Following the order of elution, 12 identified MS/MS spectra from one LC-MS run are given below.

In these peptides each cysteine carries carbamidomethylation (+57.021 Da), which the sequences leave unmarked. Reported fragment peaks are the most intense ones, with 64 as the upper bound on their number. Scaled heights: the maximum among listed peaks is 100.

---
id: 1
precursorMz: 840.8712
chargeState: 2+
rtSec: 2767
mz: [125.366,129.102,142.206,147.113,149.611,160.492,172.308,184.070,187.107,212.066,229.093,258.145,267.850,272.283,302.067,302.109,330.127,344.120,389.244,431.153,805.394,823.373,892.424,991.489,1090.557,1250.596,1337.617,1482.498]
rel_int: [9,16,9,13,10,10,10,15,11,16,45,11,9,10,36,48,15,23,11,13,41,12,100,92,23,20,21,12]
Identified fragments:
m/z 129.102: y1-H2O
m/z 147.113: y1
m/z 187.107: VS internal
m/z 212.066: b2-NH3
m/z 229.093: b2
m/z 258.145: y2-H2O
m/z 344.120: b3
m/z 389.244: y3
m/z 431.153: b4
m/z 805.394: y7
m/z 892.424: y8
m/z 991.489: y9
m/z 1090.557: y10
m/z 1250.596: y11
m/z 1337.617: y12
Interpretation: NNDSCVVSGEETIEK (0.99)
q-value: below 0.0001

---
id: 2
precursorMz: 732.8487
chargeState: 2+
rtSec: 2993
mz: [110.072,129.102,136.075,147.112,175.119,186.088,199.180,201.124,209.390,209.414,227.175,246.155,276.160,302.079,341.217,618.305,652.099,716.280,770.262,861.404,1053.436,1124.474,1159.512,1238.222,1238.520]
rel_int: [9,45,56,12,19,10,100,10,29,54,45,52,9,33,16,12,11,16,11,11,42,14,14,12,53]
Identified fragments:
m/z 129.102: y1-H2O
m/z 147.112: y1
m/z 186.088: NA internal
m/z 199.180: a2
m/z 227.175: b2
m/z 341.217: b3
m/z 1053.436: y9
m/z 1124.474: y10
m/z 1238.520: y11
Interpretation: IINASDAM(ox)EEVEK (0.90)
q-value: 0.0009

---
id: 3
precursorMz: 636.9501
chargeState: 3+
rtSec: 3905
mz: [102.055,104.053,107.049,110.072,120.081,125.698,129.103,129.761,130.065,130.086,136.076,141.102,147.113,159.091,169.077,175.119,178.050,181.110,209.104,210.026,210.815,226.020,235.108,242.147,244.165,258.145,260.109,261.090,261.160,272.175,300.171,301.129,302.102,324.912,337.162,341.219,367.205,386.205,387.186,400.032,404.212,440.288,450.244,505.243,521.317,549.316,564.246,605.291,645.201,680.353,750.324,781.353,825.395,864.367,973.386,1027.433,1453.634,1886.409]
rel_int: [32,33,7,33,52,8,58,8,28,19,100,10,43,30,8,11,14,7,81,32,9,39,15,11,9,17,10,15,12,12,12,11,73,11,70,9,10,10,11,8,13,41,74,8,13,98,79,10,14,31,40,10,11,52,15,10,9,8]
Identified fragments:
m/z 102.055: immonium E
m/z 104.053: immonium M
m/z 110.072: immonium H
m/z 129.103: y1-H2O
m/z 130.086: y1-NH3
m/z 136.076: immonium Y
m/z 147.113: y1
m/z 159.091: immonium W
m/z 181.110: a2
m/z 209.104: b2
m/z 258.145: y2-H2O
m/z 301.129: NW internal
m/z 337.162: b3
m/z 341.219: QLV internal
m/z 386.205: y3-H2O
m/z 387.186: y3-NH3
m/z 404.212: y3
m/z 450.244: b4
m/z 521.317: a5
m/z 549.316: b5
m/z 564.246: y4
m/z 750.324: y5
m/z 825.395: b7
m/z 864.367: y6
m/z 1027.433: y7
Interpretation: AHQLVM(ox)EGYNWCQEK (0.99)
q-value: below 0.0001

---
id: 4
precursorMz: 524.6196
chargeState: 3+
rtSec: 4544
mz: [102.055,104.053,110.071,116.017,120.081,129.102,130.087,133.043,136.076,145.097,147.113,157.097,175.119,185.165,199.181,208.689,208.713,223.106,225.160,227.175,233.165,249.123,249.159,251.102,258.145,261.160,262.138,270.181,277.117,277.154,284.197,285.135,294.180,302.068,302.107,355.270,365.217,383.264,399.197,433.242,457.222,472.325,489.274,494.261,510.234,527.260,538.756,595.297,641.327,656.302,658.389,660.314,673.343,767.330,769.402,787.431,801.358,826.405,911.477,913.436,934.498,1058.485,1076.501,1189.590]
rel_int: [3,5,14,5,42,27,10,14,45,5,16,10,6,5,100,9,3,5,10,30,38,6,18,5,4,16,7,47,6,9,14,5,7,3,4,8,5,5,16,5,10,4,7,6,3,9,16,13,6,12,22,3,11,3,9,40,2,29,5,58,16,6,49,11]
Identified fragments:
m/z 102.055: immonium E
m/z 110.071: immonium H
m/z 129.102: y1-H2O
m/z 130.087: y1-NH3
m/z 136.076: immonium Y
m/z 147.113: y1
m/z 157.097: GV internal
m/z 199.181: a2
m/z 223.106: YS-CO internal
m/z 227.175: b2
m/z 249.159: IY-CO internal
m/z 251.102: YS internal
m/z 258.145: SGL internal
m/z 262.138: y2
m/z 270.181: LGV internal
m/z 277.154: IY internal
m/z 284.197: b3
m/z 355.270: a4
m/z 383.264: b4
m/z 399.197: y3
m/z 433.242: GVIY internal
m/z 457.222: y8++
m/z 510.234: y4-NH3
m/z 527.260: y4
m/z 538.756: y9++
m/z 595.297: y10++
m/z 656.302: y5
m/z 673.343: y12++
m/z 826.405: y7
m/z 913.436: y8
m/z 1058.485: y9-H2O
m/z 1076.501: y9
m/z 1189.590: y10
Interpretation: LLGVIYSGLEQHDK (0.99)
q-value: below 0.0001
Likely also present: MDKHIEMSYCCFEAFK (4+), giving y2 294.180, y3 365.217, y4 494.261, y5 641.327, y6 801.358

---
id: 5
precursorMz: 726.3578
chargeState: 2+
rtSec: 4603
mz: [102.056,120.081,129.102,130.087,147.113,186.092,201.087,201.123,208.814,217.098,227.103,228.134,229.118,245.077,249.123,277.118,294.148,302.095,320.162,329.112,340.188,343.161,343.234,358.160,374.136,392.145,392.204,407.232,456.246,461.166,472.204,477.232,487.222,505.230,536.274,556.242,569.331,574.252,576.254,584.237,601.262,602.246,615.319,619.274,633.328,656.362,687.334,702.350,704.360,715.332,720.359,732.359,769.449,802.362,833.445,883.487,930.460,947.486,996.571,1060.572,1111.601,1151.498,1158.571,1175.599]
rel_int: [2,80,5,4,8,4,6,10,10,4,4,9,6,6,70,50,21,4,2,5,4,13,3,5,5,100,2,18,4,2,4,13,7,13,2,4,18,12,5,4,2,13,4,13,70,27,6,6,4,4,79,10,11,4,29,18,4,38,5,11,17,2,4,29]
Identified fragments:
m/z 102.056: immonium E
m/z 120.081: immonium F
m/z 129.102: y1-H2O
m/z 130.087: y1-NH3
m/z 147.113: y1
m/z 201.123: LS internal
m/z 227.103: PE internal
m/z 228.134: LN internal
m/z 229.118: DL internal
m/z 245.077: ED internal
m/z 249.123: a2
m/z 277.118: b2
m/z 294.148: y2
m/z 340.188: PEL internal
m/z 343.161: DLN internal
m/z 343.234: y3-CH4SO
m/z 358.160: EDL internal
m/z 374.136: b3-H2O
m/z 392.145: b3
m/z 407.232: y3
m/z 456.246: DLNL internal
m/z 472.204: EDLN internal
m/z 477.232: a4
m/z 487.222: b4-H2O
m/z 505.230: b4
m/z 536.274: y4
m/z 569.331: y5-CH4SO
m/z 601.262: b5-H2O
m/z 602.246: b5-NH3
m/z 615.319: y5-H2O
m/z 619.274: b5
m/z 633.328: y5
m/z 656.362: y6-CH4SO
m/z 702.350: y6-H2O
m/z 704.360: a6
m/z 715.332: b6-NH3
m/z 720.359: y6
m/z 732.359: b6
m/z 769.449: y7-CH4SO
m/z 802.362: b7-NH3
m/z 833.445: y7
m/z 883.487: y8-CH4SO
m/z 930.460: y8-NH3
m/z 947.486: y8
m/z 996.571: y9-CH4SO
m/z 1060.572: y9
m/z 1111.601: y10-CH4SO
m/z 1158.571: b10
m/z 1175.599: y10
Interpretation: FEDLNLSPELM(ox)K (0.99)
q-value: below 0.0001

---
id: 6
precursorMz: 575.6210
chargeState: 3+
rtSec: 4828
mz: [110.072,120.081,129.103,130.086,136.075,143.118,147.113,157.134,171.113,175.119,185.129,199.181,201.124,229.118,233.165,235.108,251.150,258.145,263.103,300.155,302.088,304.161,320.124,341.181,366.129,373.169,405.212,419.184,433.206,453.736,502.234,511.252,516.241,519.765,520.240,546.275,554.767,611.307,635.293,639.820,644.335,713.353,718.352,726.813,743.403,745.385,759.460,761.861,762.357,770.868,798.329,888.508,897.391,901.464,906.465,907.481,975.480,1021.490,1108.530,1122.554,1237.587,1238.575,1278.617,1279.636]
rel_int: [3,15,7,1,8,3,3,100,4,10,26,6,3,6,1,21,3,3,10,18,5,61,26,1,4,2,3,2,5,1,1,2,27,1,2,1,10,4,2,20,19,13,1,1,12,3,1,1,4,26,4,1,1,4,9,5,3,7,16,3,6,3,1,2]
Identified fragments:
m/z 120.081: immonium F
m/z 136.075: immonium Y
m/z 143.118: GL-CO internal
m/z 157.134: a2
m/z 171.113: GL internal
m/z 175.119: y1
m/z 185.129: b2
m/z 201.124: LS internal
m/z 229.118: ID internal
m/z 235.108: DF-CO internal
m/z 258.145: GLS internal
m/z 263.103: DF internal
m/z 300.155: b3
m/z 304.161: y2
m/z 320.124: DFG internal
m/z 341.181: KPD internal
m/z 366.129: SDY internal
m/z 373.169: GLSD internal
m/z 405.212: FGLS internal
m/z 419.184: y3
m/z 433.206: IDFG internal
m/z 453.736: y7++
m/z 511.252: y8++
m/z 516.241: y4
m/z 554.767: y9++
m/z 611.307: y10++
m/z 639.820: y11++
m/z 644.335: y5
m/z 713.353: y12++
m/z 743.403: y6
m/z 761.861: y13-H2O++
m/z 762.357: y13-NH3++
m/z 770.868: y13++
m/z 906.465: y7
m/z 1021.490: y8
m/z 1108.530: y9
Interpretation: AIDFGLSDYVKPDER (0.99)
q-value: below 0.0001

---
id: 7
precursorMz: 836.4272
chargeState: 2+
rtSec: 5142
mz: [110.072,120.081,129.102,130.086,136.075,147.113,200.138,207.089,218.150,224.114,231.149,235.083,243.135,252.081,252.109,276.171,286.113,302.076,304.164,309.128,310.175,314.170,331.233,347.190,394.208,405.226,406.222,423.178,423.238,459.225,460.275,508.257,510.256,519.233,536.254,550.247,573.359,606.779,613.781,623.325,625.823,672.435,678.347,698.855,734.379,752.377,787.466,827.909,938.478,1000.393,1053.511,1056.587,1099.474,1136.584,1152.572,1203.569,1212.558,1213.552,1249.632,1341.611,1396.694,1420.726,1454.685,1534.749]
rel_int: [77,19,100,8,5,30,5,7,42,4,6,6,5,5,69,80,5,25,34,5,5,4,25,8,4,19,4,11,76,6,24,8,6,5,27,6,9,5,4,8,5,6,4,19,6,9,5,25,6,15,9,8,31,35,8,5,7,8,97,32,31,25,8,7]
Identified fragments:
m/z 110.072: immonium H
m/z 120.081: immonium F
m/z 129.102: y1-H2O
m/z 130.086: y1-NH3
m/z 147.113: y1
m/z 200.138: y2-H2O
m/z 218.150: y2
m/z 224.114: a2
m/z 235.083: b2-NH3
m/z 243.135: IE internal
m/z 252.109: b2
m/z 286.113: NGN internal
m/z 309.128: b3
m/z 314.170: EIA internal
m/z 331.233: y3
m/z 423.178: b4
m/z 460.275: y4
m/z 519.233: b5-NH3
m/z 536.254: b5
m/z 550.247: b10++
m/z 573.359: y5
m/z 606.779: b11++
m/z 672.435: y6
m/z 787.466: y7
m/z 827.909: parent-NH3++
m/z 1000.393: b9
m/z 1099.474: b10
m/z 1136.584: y10
m/z 1212.558: b11
m/z 1213.552: b11 isotope
m/z 1341.611: b12
m/z 1420.726: y13
m/z 1454.685: b13
m/z 1534.749: y14
Interpretation: HNGNISFDDVIEIAK (0.90)
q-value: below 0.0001
From protein: Large ribosomal subunit protein uL11x (RPL12C, Q9FF52)

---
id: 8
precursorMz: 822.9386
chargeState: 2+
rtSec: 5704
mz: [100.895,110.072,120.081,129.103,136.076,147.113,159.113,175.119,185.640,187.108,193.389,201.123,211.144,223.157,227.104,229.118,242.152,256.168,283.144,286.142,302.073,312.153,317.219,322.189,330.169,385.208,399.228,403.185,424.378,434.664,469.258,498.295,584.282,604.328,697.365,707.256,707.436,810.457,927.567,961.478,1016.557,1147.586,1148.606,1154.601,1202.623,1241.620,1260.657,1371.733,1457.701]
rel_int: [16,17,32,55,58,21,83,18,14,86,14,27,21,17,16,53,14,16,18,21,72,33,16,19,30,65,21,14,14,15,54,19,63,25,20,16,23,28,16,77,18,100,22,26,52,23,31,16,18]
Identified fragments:
m/z 129.103: a2
m/z 147.113: y1
m/z 187.108: y2-NH3
m/z 256.168: b3
m/z 286.142: GVE internal
m/z 312.153: EIS-H2O internal
m/z 317.219: y3
m/z 330.169: EIS internal
m/z 385.208: b4
m/z 498.295: b5
m/z 604.328: y6
m/z 961.478: y9
m/z 1147.586: y11
m/z 1260.657: y12
Interpretation: VGVEISVEEVTGELGK (0.90)
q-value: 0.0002
From protein: Exosome complex component RRP45B (RRP45B, Q9M209)

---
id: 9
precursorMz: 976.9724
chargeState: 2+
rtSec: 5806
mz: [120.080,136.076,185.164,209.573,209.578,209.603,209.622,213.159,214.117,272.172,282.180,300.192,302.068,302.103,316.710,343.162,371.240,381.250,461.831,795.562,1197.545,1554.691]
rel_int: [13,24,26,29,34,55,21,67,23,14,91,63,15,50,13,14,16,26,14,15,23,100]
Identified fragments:
m/z 120.080: immonium F
m/z 136.076: immonium Y
m/z 185.164: a2
m/z 213.159: b2
m/z 272.172: y2
m/z 282.180: b3-H2O
m/z 300.192: b3
m/z 371.240: y3
m/z 381.250: b4-H2O
m/z 1197.545: y11
m/z 1554.691: y14
Interpretation: LVSVPEMGYDAFSADVPR (0.90)
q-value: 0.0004

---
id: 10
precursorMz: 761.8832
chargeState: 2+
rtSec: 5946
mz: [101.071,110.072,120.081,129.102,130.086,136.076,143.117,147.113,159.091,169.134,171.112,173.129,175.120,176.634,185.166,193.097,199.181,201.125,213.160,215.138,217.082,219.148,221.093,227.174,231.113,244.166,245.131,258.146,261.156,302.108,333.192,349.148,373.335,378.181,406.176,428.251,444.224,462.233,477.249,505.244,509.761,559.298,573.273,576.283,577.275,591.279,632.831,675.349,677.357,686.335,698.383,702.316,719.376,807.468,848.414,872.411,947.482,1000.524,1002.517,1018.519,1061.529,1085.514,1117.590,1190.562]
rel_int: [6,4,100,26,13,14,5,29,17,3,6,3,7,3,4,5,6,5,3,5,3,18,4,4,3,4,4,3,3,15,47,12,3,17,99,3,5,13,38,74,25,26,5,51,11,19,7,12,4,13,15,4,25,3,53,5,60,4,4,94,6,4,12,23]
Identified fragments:
m/z 101.071: immonium Q
m/z 120.081: immonium F
m/z 129.102: y1-H2O
m/z 130.086: y1-NH3
m/z 143.117: VA-CO internal
m/z 147.113: y1
m/z 159.091: immonium W
m/z 171.112: VA internal
m/z 231.113: a2
m/z 258.146: EK internal
m/z 333.192: y2
m/z 378.181: a3
m/z 406.176: b3
m/z 428.251: AVEK internal
m/z 444.224: y3-H2O
m/z 462.233: y3
m/z 477.249: a4
m/z 505.244: b4
m/z 509.761: y8++
m/z 559.298: y9++
m/z 576.283: b5
m/z 591.279: y4
m/z 632.831: y10++
m/z 675.349: b6
m/z 719.376: y5
m/z 848.414: y6
m/z 947.482: y7
m/z 1018.519: y8
m/z 1061.529: b9
m/z 1117.590: y9
m/z 1190.562: b10
Interpretation: (pyro)-QFFVAVEKEEWK (0.99)
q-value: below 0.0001

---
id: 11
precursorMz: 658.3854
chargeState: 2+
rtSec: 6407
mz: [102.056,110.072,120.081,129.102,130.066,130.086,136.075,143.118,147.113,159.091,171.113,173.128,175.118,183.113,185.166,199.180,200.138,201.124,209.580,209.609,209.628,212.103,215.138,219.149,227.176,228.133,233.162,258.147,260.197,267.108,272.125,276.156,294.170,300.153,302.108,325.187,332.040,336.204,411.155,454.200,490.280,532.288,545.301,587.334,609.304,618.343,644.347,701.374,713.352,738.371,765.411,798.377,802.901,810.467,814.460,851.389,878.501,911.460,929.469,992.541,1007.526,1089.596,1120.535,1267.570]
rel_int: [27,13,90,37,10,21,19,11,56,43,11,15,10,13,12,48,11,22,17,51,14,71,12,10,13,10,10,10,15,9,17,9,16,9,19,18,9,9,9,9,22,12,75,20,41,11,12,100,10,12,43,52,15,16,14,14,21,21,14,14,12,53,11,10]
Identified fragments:
m/z 102.056: immonium E
m/z 120.081: immonium F
m/z 129.102: y1-H2O
m/z 130.086: y1-NH3
m/z 147.113: y1
m/z 199.180: a2
m/z 227.176: b2
m/z 258.147: y2-H2O
m/z 272.125: AAE internal
m/z 276.156: y2
m/z 325.187: LPN internal
m/z 545.301: y10++
m/z 618.343: y6
m/z 765.411: y7
m/z 878.501: y8
m/z 992.541: y9
m/z 1089.596: y10
Interpretation: LLPNIFSLAAEK (0.99)
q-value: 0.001

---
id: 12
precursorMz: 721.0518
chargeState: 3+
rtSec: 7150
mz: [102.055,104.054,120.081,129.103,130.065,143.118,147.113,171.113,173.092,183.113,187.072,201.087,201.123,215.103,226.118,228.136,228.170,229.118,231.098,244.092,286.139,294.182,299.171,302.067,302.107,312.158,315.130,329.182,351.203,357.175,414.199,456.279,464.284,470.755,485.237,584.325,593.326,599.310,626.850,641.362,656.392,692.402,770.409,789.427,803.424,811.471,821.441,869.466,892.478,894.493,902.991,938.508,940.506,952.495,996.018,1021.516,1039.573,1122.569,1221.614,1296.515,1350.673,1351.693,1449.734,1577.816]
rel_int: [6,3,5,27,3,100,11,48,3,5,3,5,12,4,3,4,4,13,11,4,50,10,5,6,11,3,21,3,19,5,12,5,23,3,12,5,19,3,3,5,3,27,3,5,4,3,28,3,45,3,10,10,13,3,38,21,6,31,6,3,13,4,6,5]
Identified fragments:
m/z 102.055: immonium E
m/z 120.081: immonium F
m/z 129.103: y1-H2O
m/z 143.118: a2
m/z 147.113: y1
m/z 171.113: b2
m/z 173.092: EA-CO internal
m/z 183.113: VT-H2O internal
m/z 187.072: DA internal
m/z 201.087: EA internal
m/z 201.123: VT internal
m/z 215.103: VD internal
m/z 228.136: GAV internal
m/z 228.170: VK internal
m/z 229.118: VE internal
m/z 231.098: TE internal
m/z 244.092: DAG internal
m/z 286.139: b3
m/z 294.182: y2
m/z 299.171: AGAV internal
m/z 315.130: DAGA internal
m/z 329.182: a4
m/z 351.203: y3
m/z 357.175: b4
m/z 414.199: b5
m/z 456.279: VKVE internal
m/z 464.284: y4
m/z 470.755: b10++
m/z 485.237: b6
m/z 593.326: y5
m/z 692.402: y6
m/z 789.427: y14++
m/z 803.424: y7-H2O
m/z 811.471: b9
m/z 821.441: y7
m/z 892.478: y8
m/z 902.991: y17++
m/z 938.508: y18++
m/z 940.506: b10
m/z 996.018: y19++
m/z 1021.516: y9
m/z 1039.573: b11
m/z 1122.569: y10
m/z 1221.614: y11
m/z 1350.673: y12
m/z 1449.734: y13
m/z 1577.816: y14
Interpretation: AVDAGAVKVEVTEAEVELGFK (0.99)
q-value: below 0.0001

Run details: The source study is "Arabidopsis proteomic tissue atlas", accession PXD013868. Species of origin: Arabidopsis thaliana. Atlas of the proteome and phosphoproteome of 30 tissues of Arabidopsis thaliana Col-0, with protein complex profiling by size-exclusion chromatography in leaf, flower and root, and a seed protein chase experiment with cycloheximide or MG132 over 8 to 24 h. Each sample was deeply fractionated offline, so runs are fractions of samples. Conditions of this sample: strain: Columbia-0; genotype: wild type. Cleaved with trypsin. The instrument was Q Exactive HF, and the fragmentation method was HCD.